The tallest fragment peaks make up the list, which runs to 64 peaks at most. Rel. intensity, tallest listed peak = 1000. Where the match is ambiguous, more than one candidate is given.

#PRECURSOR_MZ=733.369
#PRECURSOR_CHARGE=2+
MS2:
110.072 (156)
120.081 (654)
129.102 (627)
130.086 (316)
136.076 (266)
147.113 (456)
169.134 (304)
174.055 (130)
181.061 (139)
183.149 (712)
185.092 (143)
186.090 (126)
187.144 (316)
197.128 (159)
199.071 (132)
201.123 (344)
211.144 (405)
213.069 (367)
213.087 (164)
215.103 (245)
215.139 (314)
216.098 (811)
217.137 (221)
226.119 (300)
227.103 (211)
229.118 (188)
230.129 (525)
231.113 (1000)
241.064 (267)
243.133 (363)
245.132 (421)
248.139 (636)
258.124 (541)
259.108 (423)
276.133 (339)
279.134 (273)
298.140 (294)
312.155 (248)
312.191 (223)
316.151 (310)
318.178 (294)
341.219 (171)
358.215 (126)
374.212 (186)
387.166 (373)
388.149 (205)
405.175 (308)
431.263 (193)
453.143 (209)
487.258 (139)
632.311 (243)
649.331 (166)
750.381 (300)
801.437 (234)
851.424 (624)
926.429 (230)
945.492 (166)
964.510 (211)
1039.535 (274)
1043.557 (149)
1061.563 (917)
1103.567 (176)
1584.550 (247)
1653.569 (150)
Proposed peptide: QFEPLTTW(+31.99)LGNK (90%)
Theoretical neutral mass: 1464.7249 Da; Intensity explained: 41%; Cleavages seen: 9 of 11; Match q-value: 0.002
Peak labels:
F immonium 120.081
y1-18 129.102
y1-17 130.086
y1 147.113
a2 248.139
b2-18 258.124
b2-17 259.108
b2 276.133
int(PLT) 312.191
y3 318.178
b3-18 387.166
b3-17 388.149
b3 405.175
y4 431.263
int(FEPL) 487.258
y5-17 632.311
y5 649.331
y6 750.381
y7 851.424
y8 964.510
y9-18 1043.557
y9 1061.563

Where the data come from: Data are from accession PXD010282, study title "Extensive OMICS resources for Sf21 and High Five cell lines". The study's record names Spodoptera frugiperda and Trichoplusia ni. The proteins were cleaved with trypsin. The peak lists were processed by MaxQuant, which moves fragments of known charge to their 1+ m/z.